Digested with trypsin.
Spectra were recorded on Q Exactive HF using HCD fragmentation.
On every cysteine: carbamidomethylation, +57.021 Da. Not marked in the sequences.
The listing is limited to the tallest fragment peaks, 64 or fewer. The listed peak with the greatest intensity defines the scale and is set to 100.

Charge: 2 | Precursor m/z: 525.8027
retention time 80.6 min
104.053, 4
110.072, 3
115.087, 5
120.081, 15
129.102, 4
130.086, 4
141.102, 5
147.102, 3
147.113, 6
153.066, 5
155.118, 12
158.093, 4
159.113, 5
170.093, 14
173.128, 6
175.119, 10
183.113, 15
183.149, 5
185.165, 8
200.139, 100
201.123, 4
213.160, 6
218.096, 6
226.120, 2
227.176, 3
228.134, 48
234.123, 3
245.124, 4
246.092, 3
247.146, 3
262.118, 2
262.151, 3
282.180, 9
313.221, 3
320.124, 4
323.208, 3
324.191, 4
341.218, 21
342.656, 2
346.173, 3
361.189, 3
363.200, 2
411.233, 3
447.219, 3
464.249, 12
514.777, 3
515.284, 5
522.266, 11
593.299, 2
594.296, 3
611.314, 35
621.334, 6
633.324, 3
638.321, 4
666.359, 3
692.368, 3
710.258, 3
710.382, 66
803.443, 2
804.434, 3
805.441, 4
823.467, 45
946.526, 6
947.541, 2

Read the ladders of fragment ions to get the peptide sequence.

The neutral mass calculated from the precursor m/z 525.8027 and charge 2+ is 1049.591 Da.

y series, read from the C-terminus, beginning at water plus a proton (19.018):
y1 175.119: +156.101 = R
y2 262.151: +87.032 = S
y3 363.200: +101.049 = T
y4 464.249: +101.049 = T
y5 611.314: +147.065 = F
y6 710.382: +99.068 = V
y7 823.467: +113.085 = L/I
Gap between the last y ion and the whole peptide (MH+): 227.13 = a gap consistent with A + R, or L/I + N, or Q + V

b ions, from the N-terminus, starting at a proton (1.007):
b2 228.134: +227.127 = a gap consistent with A + R, or L/I + N, or Q + V
b3 341.218: +113.084 = L/I

Putting the steps together: [227.127 Da]LVFTTSR. This is not a full sequence. I and L are not distinguished.

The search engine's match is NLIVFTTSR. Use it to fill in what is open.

227.127 Da is NL, whose residues add up to 227.127.
Its calculated mass is 1049.587 Da, and the precursor gives 1049.591.

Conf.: secure
Fragment annotation: 175.119 [y1] | 262.151 [y2] | 363.200 [y3] | 464.249 [y4] | 611.314 [y5] | 710.382 [y6] | 823.467 [y7] | 228.134 [b2] | 341.218 [b3] | 158.093 [y1-NH3] | 245.124 [y2-NH3] | 346.173 [y3-NH3] | 447.219 [y4-NH3] | 593.299 [y5-H2O] | 692.368 [y6-H2O] | 323.208 [b3-H2O] | 324.191 [b3-NH3] | 200.139 [a2] | 313.221 [a3] | 185.165 [internal IV-CO] | 213.160 [internal IV] | 227.176 [internal LI] | 247.146 [internal VF] | 120.081 [immonium F]